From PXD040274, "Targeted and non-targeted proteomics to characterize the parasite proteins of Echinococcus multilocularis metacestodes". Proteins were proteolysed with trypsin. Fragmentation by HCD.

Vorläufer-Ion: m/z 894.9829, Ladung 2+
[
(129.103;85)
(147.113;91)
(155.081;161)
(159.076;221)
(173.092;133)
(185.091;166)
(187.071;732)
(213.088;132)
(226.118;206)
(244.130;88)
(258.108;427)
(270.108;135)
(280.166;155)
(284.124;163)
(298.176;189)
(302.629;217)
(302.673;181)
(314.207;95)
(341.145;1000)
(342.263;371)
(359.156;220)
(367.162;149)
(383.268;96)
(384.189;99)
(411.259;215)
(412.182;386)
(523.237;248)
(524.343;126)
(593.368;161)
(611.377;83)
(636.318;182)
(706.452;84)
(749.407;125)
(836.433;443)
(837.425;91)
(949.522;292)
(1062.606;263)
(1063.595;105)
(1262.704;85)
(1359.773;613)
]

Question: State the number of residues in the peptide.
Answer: Its length is 17 residues.

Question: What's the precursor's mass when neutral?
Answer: With 1.00728 as the proton mass, (m/z − 1.00728) × 2 = 1787.951 Da.

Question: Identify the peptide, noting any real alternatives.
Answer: DAATAPSLLISLINMMK
Chance of being right: 99%

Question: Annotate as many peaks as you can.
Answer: b4-H2O+ = 341.145, b2+ = 187.071, y12+ = 1359.773, y7+ = 836.433, b3+ = 258.108, b5-H2O+ = 412.182, y8+ = 949.522, y9+ = 1062.606, y4+ = 523.237, a2+ = 159.076, b4+ = 359.156, int. PSLL = 411.259, int. AAT-H2O = 226.118, int. PSL = 298.176, y5+ = 636.318, int. PS = 185.091, int. AT-H2O = 155.081, int. PSL-H2O = 280.166, int. AT = 173.092, int. PSLLI = 524.343, y6+ = 749.407, int. SLL = 314.207, y1+ = 147.113, int. AAT = 244.130, y1-H2O+ = 129.103, int. PSLLIS = 611.377